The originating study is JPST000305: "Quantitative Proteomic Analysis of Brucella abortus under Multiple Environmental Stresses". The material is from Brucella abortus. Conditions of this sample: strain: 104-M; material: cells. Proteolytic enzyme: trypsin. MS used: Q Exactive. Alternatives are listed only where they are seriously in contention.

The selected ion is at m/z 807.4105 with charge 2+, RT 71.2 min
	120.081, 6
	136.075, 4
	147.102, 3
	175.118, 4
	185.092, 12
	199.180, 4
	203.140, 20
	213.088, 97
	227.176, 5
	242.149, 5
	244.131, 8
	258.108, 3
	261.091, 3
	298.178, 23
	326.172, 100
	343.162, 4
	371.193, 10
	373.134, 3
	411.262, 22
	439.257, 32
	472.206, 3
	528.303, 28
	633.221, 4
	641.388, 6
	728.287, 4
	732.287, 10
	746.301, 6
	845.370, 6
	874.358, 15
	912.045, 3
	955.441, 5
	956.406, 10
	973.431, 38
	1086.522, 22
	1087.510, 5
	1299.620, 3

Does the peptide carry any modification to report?
No reportable modification.

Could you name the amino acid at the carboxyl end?
That is alanine (A).

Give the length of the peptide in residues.
Length: 14 residues.

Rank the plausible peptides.
LQEMEDQVIPDIIA
Estimated probability: 99%

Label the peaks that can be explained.
203.140 [y2+], 528.303 [y5+], 641.388 [y6+], 242.149 [b2+], 371.193 [b3+], 746.301 [b6+], 874.358 [b7+], 973.431 [b8+], 1086.522 [b9+], 728.287 [b6-H2O+], 956.406 [b8-NH3+], 326.172 [internal-IPD], 343.162 [internal-DQV], 373.134 [internal-EDQ], 439.257 [internal-IPDI], 472.206 [internal-EDQV]

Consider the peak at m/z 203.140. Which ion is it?
It is y2+ at m/z 203.140: the last 2 residues (IA), charge 1+.

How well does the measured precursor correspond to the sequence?
Theory gives m/z 807.4082; the error is then +2.9 ppm.

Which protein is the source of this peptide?
DUF465 domain-containing protein (BruAb1_1728, Q57BD8), residues 54 to 67.

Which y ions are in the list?
y2, y5 and y6.